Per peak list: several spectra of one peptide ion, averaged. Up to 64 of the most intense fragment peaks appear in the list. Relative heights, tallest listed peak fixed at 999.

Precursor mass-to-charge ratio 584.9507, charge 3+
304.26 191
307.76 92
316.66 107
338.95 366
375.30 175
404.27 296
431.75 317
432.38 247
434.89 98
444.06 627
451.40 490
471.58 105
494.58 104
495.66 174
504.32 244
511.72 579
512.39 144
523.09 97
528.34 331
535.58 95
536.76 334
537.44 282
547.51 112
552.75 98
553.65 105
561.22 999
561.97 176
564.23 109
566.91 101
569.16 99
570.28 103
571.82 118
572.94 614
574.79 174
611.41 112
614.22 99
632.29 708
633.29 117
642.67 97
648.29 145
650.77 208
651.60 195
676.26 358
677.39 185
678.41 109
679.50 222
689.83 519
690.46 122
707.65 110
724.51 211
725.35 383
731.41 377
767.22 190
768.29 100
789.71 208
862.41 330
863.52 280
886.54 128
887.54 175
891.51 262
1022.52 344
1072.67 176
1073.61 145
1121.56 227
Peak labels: 304.26 -> y2+ +ER; 375.30 -> y3+ +A; 504.32 -> y4+ +E; 632.29 -> y5+ +Q; 316.66 -> y5++; 731.41 -> y6+ +V; 862.41 -> y7+ +M; 431.75 -> y7++; 648.29 -> b3+ +[+304.2054]-DEV; 891.51 -> b5+ +DQ; 1022.52 -> b6+ +M; 511.72 -> b6++; 1121.56 -> b7+ +V; 561.22 -> b7++; 689.83 -> b9++ +QE; 725.35 -> b10++ +A; 633.29 -> y5+ iso1
ID: [+304.2054]-DEVDQMVQEAER
Estimated probability: 0.99
Order not shown by the fragments: D1-V3, D4-Q5, E11-R12

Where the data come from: Derived from Arabidopsis thaliana. Ions fragmented via CID. MS2 resolution: low (0.5 m/z tolerance).